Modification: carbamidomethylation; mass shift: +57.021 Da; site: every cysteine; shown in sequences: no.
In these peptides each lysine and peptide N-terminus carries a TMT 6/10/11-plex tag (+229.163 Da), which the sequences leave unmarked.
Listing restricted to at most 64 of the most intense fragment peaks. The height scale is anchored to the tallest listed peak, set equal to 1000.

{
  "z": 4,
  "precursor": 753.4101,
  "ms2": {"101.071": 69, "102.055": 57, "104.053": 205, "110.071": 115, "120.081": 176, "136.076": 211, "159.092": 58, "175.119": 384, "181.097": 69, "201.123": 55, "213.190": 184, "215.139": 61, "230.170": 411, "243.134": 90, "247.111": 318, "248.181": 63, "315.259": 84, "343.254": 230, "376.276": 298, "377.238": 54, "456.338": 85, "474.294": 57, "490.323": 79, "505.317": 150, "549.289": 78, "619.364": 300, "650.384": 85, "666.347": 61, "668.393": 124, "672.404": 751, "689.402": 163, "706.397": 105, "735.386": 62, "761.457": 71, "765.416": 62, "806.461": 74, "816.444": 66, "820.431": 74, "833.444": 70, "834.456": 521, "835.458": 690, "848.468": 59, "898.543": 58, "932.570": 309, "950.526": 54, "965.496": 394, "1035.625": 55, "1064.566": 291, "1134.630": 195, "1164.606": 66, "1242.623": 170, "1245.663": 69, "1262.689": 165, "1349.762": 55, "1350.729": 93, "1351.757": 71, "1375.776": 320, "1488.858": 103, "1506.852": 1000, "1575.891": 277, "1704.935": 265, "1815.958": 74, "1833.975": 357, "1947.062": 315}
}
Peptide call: FLESQMVIEESILQSDKALTDR
How sure: 99%
Not ruled out: -
Chemical formula: C126[13C]8H222N30[15N]2O43S | Explained intensity: 50% | Backbone bonds with an ion: 16 of 21 | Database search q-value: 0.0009 | Protein match: Guanylate-binding protein 6 (GBP6, Q6ZN66) | Taxon: Homo sapiens | Neutral mass: 3009.611 Da
Annotation:
  175.119 y1
  932.570 y6
  1134.630 y8
  1262.689 y9
  1375.776 y10
  1488.858 y11
  1575.891 y12
  1704.935 y13
  1833.975 y14
  1947.062 y15
  377.238 b1
  490.323 b2
  619.364 b3
  706.397 b4
  834.456 b5
  965.496 b6
  1064.566 b7
  1245.663 y9-NH3
  1815.958 y14-H2O
  816.444 b5-H2O
  806.461 a5
  201.123 int SI
  215.139 int LT
  243.134 int LE
  101.071 immonium Q
  102.055 immonium E
  104.053 immonium M
  120.081 immonium F
  230.170 intact tag

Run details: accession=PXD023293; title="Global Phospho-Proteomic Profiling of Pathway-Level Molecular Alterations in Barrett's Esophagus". The sample was prepared from Homo sapiens. Recorded for this sample: material: esophageal biopsy; multiplexed: Barrett's esophagus, paired adjacent normal and non-Barrett's control biopsies. Enzyme: trypsin. What were the spectra measured on? Q Exactive HF-X. Fragment m/z values are singly charged equivalents where a charge could be assigned, and as recorded otherwise.